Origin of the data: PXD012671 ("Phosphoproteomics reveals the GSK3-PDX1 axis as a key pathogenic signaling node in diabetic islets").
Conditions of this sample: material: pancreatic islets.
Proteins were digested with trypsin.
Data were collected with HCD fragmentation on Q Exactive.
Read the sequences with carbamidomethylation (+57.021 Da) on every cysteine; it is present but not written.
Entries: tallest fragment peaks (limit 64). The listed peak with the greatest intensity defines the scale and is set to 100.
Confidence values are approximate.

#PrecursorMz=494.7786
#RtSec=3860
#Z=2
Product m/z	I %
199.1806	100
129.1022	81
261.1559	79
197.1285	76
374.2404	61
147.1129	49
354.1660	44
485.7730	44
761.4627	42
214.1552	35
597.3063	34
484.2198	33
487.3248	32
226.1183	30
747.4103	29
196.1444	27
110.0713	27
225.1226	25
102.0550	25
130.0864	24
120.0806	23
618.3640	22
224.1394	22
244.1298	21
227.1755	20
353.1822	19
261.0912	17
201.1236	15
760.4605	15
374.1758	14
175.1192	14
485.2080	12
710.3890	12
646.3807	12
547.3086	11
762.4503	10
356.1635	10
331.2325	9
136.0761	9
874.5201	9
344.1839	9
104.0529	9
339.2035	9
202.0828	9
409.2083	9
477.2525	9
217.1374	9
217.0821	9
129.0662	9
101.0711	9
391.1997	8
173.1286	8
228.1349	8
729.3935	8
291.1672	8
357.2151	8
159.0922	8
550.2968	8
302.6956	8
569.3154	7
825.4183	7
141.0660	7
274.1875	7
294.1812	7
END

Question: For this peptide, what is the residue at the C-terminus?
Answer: K = lysine.

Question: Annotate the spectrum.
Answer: a1 (101.0711), imm(E) (102.0550), imm(M) (104.0529), y1-H2O (129.1022), y1-NH3 (130.0864), y1 (147.1129), internal IL-CO (199.1806), a2 (214.1552), b2-H2O (224.1394), b2-NH3 (225.1226), internal IL (227.1755), internal LN (228.1349), y2-NH3 (244.1298), internal EM (261.0912), y2 (261.1559), b3-H2O (353.1822), b3-NH3 (354.1660), internal LEM-H2O (356.1635), y3-NH3 (357.2151), internal LEM (374.1758), y3 (374.2404), b4-H2O (484.2198), b4-NH3 (485.2080), precursor-H2O++ (485.7730), y4 (487.3248), b5-H2O (597.3063), y5 (618.3640), b6-H2O (710.3890), y6-H2O (729.3935), y6 (747.4103), b7-NH3 (825.4183)

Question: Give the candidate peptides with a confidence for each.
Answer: QLEMILNK - 0.99

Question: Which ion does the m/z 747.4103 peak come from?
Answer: m/z 747.4103 is assigned as y6, that is, the last 6 residues (EMILNK), charge 1+.

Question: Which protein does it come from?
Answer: Aldo-keto reductase family 1 member C1 (AKR1C1, Q04828, Homo sapiens), residues 172 to 179; number of other genes with the same peptide: 5.

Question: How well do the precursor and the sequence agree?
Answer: The theoretical value, m/z 494.7784, yields a relative error of +0.3 ppm.

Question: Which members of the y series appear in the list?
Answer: y1, y2, y3, y4, y5 and y6.